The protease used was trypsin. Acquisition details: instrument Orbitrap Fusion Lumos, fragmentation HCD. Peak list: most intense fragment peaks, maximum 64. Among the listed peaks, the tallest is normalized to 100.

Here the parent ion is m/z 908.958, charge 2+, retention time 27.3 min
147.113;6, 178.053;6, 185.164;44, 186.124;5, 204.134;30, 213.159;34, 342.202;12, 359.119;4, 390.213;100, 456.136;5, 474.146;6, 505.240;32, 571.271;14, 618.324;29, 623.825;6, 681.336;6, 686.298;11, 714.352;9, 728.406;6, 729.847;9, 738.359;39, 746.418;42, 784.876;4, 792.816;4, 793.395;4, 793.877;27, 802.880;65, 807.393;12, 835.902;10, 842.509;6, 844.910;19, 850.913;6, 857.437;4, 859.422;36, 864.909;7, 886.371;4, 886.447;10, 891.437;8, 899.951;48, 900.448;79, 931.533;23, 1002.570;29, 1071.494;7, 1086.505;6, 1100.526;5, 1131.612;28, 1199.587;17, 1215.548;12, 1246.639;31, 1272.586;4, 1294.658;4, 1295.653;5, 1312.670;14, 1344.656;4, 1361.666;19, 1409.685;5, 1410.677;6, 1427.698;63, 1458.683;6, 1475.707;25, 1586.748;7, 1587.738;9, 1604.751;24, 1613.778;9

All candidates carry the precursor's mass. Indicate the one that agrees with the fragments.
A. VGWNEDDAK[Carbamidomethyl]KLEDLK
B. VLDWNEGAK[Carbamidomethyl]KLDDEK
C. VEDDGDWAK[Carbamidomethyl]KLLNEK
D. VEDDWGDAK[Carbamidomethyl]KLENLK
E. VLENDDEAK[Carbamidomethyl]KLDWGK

E; VLENDDEAK[Carbamidomethyl]KLDWGK. Counting the matched b and y ions gives 3 for A, 6 for B, 5 for C, 3 for D and 31 for E.

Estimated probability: 90%
Annotation: 147.113 y1 +K | 204.134 y2 +G | 390.213 y3 +W | 505.240 y4 +D | 618.324 y5 +L | 746.418 y6 +K | 931.533 y7 +K[Carbamidomethyl] | 1002.570 y8 +A | 1131.612 y9 +E | 1246.639 y10 +D | 623.825 y10++ | 1361.666 y11 +D | 681.336 y11++ | 1475.707 y12 +N | 738.359 y12++ | 1604.751 y13 +E | 802.880 y13++ | 859.422 y14++ +L | 213.159 b2 +VL | 342.202 b3 +E | 571.271 b5 +ND | 686.298 b6 +D | 886.371 b8 +EA | 1071.494 b9 +K[Carbamidomethyl] | 1199.587 b10 +K | 1312.670 b11 +L | 1427.698 b12 +D | 714.352 b12++ | 1613.778 b13 +W | 807.393 b13++ | 835.902 b14++ +G | 186.124 y2-H2O | 728.406 y6-H2O | 1458.683 y12-NH3 | 729.847 y12-NH3++ | 1586.748 y13-H2O | 1587.738 y13-NH3 | 793.877 y13-H2O++ | 850.913 y14-NH3++ | 1294.658 b11-H2O | 1295.653 b11-NH3 | 1409.685 b12-H2O | 1410.677 b12-NH3 | 185.164 a2 | 899.951 p-H2O++ | 900.448 p-NH3++ | 359.119 int(END) | 474.146 int(ENDD)